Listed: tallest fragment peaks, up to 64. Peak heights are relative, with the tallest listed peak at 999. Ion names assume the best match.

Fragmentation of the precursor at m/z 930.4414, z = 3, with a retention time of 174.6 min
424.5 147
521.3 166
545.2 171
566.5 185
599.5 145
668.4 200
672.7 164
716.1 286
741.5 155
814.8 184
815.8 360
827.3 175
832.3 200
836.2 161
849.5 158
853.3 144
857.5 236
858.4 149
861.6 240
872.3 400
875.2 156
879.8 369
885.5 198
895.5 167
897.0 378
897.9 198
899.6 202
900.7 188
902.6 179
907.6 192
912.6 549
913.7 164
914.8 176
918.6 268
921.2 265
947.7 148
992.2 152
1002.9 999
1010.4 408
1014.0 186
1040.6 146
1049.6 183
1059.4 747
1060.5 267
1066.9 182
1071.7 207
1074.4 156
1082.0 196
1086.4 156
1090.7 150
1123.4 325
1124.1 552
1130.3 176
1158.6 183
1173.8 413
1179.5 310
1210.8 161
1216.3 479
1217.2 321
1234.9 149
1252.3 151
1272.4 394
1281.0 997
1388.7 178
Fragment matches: 1059.4 (y9); 1388.7 (y12 +DVN(deam)); 815.8 (y14(2+) +KL); 879.8 (y15(2+) +E); 1002.9 (y17(2+) +FV); 1124.1 (y19(2+) +EI); 1281.0 (y22(2+) +EGQ); 1066.9 (b19(2+)); 1060.5 (y9 isotope)
Possible identities:
1. VEEGQEIFVEKLDVN(deam)EGDTFTFDK (weak, 45%)
2. other (weak, 55%)
Precursor neutral mass: 2788.302 Da

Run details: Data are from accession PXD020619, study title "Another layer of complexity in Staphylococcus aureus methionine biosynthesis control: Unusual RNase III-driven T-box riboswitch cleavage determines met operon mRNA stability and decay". The biological source of the sample is Staphylococcus aureus subsp. aureus str. Newman. Cleaved with trypsin. The fragments were produced by CID. The fragment scans are low resolution (about ±0.5 m/z).